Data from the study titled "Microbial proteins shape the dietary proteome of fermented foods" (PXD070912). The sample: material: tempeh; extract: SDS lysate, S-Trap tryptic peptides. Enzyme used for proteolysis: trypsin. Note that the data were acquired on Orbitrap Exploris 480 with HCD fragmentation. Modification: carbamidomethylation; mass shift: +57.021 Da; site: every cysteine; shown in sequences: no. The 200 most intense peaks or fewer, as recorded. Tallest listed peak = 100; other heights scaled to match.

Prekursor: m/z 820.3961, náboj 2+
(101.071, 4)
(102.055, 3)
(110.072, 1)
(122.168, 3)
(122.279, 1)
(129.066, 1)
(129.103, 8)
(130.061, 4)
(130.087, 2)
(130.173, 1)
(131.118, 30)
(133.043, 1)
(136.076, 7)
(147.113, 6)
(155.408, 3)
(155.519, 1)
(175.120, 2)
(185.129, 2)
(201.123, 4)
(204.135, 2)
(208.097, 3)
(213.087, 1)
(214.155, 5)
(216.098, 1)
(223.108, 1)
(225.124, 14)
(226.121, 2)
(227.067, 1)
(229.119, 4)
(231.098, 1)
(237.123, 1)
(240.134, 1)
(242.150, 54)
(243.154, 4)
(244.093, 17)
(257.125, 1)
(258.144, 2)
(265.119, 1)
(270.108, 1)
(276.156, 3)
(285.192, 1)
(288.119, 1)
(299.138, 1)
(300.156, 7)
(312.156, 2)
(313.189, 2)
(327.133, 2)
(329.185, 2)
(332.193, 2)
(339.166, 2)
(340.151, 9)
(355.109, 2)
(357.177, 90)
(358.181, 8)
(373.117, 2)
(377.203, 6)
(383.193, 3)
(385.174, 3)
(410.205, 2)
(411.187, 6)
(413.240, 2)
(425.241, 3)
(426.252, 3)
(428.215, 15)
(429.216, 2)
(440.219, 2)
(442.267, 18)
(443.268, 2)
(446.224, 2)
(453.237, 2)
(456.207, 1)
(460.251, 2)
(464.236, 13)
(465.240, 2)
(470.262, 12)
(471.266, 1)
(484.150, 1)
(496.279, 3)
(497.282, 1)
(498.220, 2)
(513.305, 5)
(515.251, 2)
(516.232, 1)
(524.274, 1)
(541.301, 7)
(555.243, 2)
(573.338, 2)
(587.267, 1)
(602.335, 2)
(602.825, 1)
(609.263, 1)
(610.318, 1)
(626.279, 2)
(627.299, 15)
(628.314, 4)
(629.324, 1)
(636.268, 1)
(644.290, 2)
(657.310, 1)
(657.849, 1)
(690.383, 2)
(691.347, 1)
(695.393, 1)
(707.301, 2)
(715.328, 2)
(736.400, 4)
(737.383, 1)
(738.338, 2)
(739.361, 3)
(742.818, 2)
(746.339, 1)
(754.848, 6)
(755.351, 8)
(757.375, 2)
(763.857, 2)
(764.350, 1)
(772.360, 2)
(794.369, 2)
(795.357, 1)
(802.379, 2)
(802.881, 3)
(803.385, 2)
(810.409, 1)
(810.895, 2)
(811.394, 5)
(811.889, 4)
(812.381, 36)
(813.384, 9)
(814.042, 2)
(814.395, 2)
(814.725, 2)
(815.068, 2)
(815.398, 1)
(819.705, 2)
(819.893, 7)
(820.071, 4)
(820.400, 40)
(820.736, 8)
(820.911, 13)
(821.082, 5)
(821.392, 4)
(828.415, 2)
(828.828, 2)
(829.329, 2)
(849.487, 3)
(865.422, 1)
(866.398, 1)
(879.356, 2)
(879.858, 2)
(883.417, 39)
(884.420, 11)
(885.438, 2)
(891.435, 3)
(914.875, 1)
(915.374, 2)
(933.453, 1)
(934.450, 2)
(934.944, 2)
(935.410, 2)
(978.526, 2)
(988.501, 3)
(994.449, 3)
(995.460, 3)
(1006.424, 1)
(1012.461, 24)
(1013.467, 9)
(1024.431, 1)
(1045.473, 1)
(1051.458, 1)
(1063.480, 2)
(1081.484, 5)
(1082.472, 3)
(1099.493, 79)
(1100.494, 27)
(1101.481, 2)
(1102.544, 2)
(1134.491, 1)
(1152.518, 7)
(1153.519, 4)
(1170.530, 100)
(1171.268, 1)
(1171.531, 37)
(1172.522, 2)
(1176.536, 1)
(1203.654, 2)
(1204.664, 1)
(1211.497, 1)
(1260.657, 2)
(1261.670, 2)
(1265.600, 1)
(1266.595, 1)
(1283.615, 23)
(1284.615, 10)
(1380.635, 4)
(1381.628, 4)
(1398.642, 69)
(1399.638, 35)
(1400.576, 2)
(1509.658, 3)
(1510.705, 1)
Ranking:
1) LQDIASEAGQYSTEK (prob. 99%)
Modified residues: none | Chemical formula: C69H110N18O28 | Intensity explained: 79% | Precursor neutral mass: 1638.778 Da | Order not fixed by the main ion series: none
Identified fragments: 147.113 is y(1), 276.156 is y(2), 377.203 is y(3), 464.236 is y(4), 627.299 is y(5), 812.381 is y(7), 883.417 is y(8), 1012.461 is y(9), 1099.493 is y(10), 1170.530 is y(11), 1283.615 is y(12), 1398.642 is y(13), 763.857 is y(14)++, 242.150 is b(2), 357.177 is b(3), 470.262 is b(4), 541.301 is b(5), 757.375 is b(7), 828.415 is b(8), 885.438 is b(9), 129.103 is y(1)-H2O, 130.087 is y(1)-NH3, 258.144 is y(2)-H2O, 446.224 is y(4)-H2O, 738.338 is y(6)-NH3, 794.369 is y(7)-H2O, 795.357 is y(7)-NH3, 866.398 is y(8)-NH3, 994.449 is y(9)-H2O, 498.220 is y(9)-NH3++, 1081.484 is y(10)-H2O, 1082.472 is y(10)-NH3, 1152.518 is y(11)-H2O, 1265.600 is y(12)-H2O, 1380.635 is y(13)-H2O, 1381.628 is y(13)-NH3, 754.848 is y(14)-H2O++, 225.124 is b(2)-NH3, 339.166 is b(3)-H2O, 340.151 is b(3)-NH3, 453.237 is b(4)-NH3, 524.274 is b(5)-NH3, 610.318 is b(6)-H2O, 739.361 is b(7)-H2O, 810.409 is b(8)-H2O, 214.155 is a(2), 329.185 is a(3), 442.267 is a(4), 513.305 is a(5), 811.394 is prec-H2O++, 820.400 is prec++, 129.066 is internal-AG, 185.129 is internal-IA, 201.123 is internal-DI-CO, 213.087 is internal-TE-H2O, 216.098 is internal-QD-CO, 229.119 is internal-DI, 231.098 is internal-TE, 244.093 is internal-QD, 257.125 is internal-AGQ, 270.108 is internal-ASE-H2O, 288.119 is internal-ASE, 300.156 is internal-DIA, 428.215 is internal-QDIA, 101.071 is imm Q, 102.055 is imm E, 136.076 is imm Y, 243.154 is b(2) iso1, 358.181 is b(3) iso1, 429.216 is internal-QDIA iso1, 443.268 is a(4) iso1, 465.240 is y(4) iso1, 471.266 is b(4) iso1, 755.351 is y(14)-H2O++ iso1, 811.889 is prec-H2O++ iso1, 813.384 is y(7) iso1, 814.395 is y(7) iso2, 815.398 is y(7) iso3, 884.420 is y(8) iso1, 995.460 is y(9)-H2O iso1, 1013.467 is y(9) iso1, 1100.494 is y(10) iso1, 1153.519 is y(11)-H2O iso1, 1171.531 is y(11) iso1, 1266.595 is y(12)-H2O iso1, 1284.615 is y(12) iso1, 1399.638 is y(13) iso1